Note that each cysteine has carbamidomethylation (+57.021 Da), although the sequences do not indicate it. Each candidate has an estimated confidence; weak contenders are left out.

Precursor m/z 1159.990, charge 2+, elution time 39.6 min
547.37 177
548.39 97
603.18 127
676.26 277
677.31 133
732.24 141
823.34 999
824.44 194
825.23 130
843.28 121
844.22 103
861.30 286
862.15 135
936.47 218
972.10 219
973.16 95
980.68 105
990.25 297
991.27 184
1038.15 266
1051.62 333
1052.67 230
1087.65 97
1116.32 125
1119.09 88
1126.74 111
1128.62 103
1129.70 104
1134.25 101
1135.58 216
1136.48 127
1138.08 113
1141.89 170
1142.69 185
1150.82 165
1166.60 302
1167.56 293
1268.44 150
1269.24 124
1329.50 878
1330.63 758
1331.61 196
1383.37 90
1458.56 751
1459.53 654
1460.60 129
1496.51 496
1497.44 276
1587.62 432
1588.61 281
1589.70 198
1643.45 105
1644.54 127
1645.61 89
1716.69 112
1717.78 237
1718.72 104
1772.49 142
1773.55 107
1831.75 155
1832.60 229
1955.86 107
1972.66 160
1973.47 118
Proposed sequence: DEDQDEEEYDDIFESLVTK (confident)
Elemental formula: C98H143N21O44
Share of listed intensity explained: 75%
Backbone bonds with an ion: 14 of 18
Residues whose order the peaks leave open: D1-E2, S15-L16, V17-K19
Matched peaks: 547.37: y5; 676.26: y6; 823.34: y7; 936.47: y8; 1051.62: y9; 1166.60: y10; 1329.50: y11; 1458.56: y12; 1587.62: y13; 1716.69: y14; 1831.75: y15; 980.68: y16++; 1038.15: y17++; 603.18: b5; 732.24: b6; 861.30: b7; 990.25: b8; 1268.44: b10; 1383.37: b11; 1496.51: b12; 1643.45: b13; 1772.49: b14; 1972.66: b16; 843.28: b7-H2O; 972.10: b8-H2O; 1150.82: precursor-H2O++; 677.31: y6 13C; 824.44: y7 13C; 862.15: b7 13C; 991.27: b8 13C; 1052.67: y9 13C; 1269.24: b10 13C; 1330.63: y11 13C; 1459.53: y12 13C; 1497.44: b12 13C; 1588.61: y13 13C; 1644.54: b13 13C; 1773.55: b14 13C; 1973.47: b16 13C

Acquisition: The analysed material came from Eubacterium limosum. Sample details: strain: ATCC 8486; genome: CP019962.1; material: cells; treatment: gamma-butyrobetaine as growth substrate; dose: 50 mM; medium: defined anaerobic low salt medium. The proteins had been digested by trypsin. Spectrometer: Orbitrap Fusion. The fragment scans are low resolution (about ±0.5 m/z).